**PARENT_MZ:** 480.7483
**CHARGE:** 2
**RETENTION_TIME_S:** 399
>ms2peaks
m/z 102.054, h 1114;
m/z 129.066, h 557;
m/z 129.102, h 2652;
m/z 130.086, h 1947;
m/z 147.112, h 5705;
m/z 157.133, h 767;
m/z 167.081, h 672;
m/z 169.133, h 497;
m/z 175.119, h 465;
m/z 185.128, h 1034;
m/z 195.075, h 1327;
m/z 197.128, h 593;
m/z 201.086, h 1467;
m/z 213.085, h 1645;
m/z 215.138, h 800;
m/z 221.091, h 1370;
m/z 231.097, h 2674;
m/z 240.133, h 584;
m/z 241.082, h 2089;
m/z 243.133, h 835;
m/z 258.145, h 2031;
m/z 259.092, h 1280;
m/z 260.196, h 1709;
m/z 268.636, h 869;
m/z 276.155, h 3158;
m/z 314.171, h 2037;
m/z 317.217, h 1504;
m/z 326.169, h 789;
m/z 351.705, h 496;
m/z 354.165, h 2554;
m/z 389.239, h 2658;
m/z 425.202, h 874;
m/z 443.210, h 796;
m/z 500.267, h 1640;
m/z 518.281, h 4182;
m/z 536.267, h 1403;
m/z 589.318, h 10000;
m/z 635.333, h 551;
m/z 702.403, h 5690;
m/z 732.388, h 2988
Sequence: EELAEIEK
Reliability: 0.99
PTMs: none | Calculated monoisotopic mass: 959.4811 Da | Error: +0.9 ppm | Matched intensity: 77% | Cleavages seen: 6 of 7 | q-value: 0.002 | Order taken from the database: none
Marked peaks: {"147.112": "y1", "276.155": "y2", "389.239": "y3", "518.281": "y4", "589.318": "y5", "702.403": "y6", "351.705": "y6^2+", "259.092": "b2", "443.210": "b4", "129.102": "y1-H2O", "130.086": "y1-NH3", "258.145": "y2-H2O", "500.267": "y4-H2O", "241.082": "b2-H2O", "354.165": "b3-H2O", "425.202": "b4-H2O", "102.054": "a1", "231.097": "a2", "157.133": "int. LA-CO", "185.128": "int. LA", "201.086": "int. AE", "215.138": "int. EL-CO", "243.133": "int. EL", "314.171": "int. ELA"}

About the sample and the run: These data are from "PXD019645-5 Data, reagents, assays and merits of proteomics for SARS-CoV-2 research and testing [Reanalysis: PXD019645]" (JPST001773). Enzyme used for proteolysis: trypsin. Instrument: Orbitrap Fusion Lumos.